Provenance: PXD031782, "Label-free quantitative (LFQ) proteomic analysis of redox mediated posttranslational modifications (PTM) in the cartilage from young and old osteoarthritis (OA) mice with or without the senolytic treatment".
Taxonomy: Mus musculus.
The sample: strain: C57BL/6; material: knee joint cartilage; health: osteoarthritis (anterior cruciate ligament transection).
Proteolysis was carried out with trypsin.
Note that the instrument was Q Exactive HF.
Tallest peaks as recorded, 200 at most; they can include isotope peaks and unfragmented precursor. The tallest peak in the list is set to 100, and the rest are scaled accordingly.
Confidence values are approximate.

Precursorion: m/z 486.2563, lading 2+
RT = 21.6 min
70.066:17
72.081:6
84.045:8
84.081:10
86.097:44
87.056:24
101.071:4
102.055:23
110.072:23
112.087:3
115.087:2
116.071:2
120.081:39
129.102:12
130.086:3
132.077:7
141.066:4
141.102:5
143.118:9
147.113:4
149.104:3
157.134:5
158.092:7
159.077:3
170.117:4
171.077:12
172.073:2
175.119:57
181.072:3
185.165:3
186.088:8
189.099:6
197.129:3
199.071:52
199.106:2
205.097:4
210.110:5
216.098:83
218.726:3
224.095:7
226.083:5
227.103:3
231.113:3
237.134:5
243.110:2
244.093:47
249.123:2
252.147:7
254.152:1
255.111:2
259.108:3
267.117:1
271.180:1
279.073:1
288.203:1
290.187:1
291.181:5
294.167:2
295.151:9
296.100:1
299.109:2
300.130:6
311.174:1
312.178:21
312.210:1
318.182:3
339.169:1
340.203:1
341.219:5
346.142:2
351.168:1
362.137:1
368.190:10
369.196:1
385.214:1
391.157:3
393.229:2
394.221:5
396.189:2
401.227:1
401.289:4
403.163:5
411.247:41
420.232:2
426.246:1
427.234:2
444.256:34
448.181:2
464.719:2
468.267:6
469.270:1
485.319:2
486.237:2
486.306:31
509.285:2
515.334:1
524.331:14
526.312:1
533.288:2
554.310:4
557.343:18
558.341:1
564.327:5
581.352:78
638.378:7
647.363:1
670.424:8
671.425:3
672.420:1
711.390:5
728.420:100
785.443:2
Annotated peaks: 175.119 = y1 +R, 312.178 = y2 +H, 411.247 = y3 +V, 524.331 = y4 +I, 581.352 = y5 +G, 291.181 = y5++, 728.420 = y6 +F, 244.093 = b2 +(+57.02)-GE, 391.157 = b3 +F, 448.181 = b4 +G, 158.092 = y1-NH3, 294.167 = y2-H2O, 295.151 = y2-NH3, 394.221 = y3-NH3, 564.327 = y5-NH3, 711.390 = y6-NH3, 420.232 = y7-H2O++, 226.083 = b2-H2O, 87.056 = a1, 216.098 = a2, 205.097 = FG internal, 237.134 = VH internal, 318.182 = FGI internal, 72.081 = imm(V), 84.045 = imm(E-H2O), 86.097 = imm(L/I), 102.055 = imm(E), 110.072 = imm(H), 112.087 = imm(R-NH3), 120.081 = imm(F)
Peptide candidates:
1. (+57.02)-GEFGIVHR - 0.70
2. something else - 0.30